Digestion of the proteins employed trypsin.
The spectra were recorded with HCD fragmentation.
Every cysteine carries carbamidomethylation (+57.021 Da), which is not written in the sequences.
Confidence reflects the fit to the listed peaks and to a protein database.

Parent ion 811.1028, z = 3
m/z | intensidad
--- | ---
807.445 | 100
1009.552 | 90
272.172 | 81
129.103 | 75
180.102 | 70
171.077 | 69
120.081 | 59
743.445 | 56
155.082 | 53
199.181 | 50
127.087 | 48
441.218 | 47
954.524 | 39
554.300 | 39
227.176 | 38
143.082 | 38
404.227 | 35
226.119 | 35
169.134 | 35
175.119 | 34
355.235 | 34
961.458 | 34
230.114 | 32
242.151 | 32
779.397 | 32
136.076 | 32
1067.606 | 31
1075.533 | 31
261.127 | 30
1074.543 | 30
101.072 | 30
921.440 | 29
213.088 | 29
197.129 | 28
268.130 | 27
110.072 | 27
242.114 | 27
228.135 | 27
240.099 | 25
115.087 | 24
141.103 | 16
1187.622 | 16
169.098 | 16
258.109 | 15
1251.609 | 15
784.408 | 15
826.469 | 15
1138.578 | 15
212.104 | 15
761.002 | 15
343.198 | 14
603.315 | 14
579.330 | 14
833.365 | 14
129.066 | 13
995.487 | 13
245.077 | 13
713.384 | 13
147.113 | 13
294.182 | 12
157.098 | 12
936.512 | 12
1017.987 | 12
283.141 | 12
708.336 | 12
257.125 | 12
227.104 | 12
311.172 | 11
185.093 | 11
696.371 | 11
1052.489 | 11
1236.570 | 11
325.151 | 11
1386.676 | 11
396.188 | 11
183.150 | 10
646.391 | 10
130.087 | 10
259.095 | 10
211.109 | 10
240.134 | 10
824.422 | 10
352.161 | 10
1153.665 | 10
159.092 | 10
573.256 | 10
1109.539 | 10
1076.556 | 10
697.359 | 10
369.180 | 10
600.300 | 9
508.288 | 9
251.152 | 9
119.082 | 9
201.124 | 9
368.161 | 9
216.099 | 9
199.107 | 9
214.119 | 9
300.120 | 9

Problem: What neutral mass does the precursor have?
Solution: Multiplying (m/z − 1.00728) by 3 gives a neutral mass of 2430.287 Da.

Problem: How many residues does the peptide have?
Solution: The peptide is 21 residues long.

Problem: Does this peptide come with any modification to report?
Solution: Yes, the peptide is modified: oxidation on M19.

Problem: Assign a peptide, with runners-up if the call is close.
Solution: IIQQETLQLINSNEPGVIM(+15.99)FK (near certain)

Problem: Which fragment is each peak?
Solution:
807.445: y7
129.103: y1-H2O
120.081: imm(F)
743.445: y7-CH4SO
199.181: a2
441.218: y3
954.524: b8
554.300: y4
227.176: b2
404.227: y7++
355.235: b3
1067.606: b9
101.072: imm(Q)
1251.609: y11
826.469: b7
343.198: internal-TLQ
713.384: b6
147.113: y1
294.182: y2
936.512: b8-H2O
646.391: y6-CH4SO
130.087: y1-NH3

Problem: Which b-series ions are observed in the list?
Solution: b2, b3, b6, b7, b8 and b9.